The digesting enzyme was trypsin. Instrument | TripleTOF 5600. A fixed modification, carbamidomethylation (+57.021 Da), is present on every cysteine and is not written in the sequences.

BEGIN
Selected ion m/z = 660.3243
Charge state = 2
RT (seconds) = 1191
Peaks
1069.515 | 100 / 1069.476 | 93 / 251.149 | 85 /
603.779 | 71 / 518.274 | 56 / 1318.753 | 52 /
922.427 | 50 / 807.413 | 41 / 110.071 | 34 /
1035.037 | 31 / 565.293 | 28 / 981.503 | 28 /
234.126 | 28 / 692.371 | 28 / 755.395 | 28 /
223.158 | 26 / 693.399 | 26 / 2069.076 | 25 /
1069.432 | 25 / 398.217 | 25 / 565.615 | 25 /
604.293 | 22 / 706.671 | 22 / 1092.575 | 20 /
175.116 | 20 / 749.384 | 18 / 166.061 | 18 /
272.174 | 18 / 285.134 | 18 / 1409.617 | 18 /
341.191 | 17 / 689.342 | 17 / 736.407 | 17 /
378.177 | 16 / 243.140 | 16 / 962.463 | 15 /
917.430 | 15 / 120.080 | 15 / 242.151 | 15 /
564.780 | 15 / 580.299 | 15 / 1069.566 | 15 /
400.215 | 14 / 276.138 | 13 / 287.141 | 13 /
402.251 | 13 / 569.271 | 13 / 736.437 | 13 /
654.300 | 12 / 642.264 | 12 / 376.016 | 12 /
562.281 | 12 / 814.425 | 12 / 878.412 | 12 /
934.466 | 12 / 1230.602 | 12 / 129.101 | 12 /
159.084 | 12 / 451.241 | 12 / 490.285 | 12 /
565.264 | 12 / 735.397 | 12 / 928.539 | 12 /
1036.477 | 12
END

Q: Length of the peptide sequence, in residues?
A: Residue count: 10.

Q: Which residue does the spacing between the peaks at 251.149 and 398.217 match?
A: The two peaks differ by 147.068; this matches phenylalanine (F), residue mass 147.068.

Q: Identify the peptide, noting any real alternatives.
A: {"IHFDDLQFER": "99%"}

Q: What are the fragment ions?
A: Imm-H (110.071) | Imm-F (120.080) | y1 (175.116) | a2 (223.158) | b2 (251.149) | y2-NH3 (287.141) | b3 (398.217) | y9++ (603.779) | y5 (692.371) | y6 (807.413) | y7 (922.427) | y8 (1069.476)

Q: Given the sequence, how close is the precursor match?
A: The computed m/z is 660.3226; the error is therefore +2.6 ppm.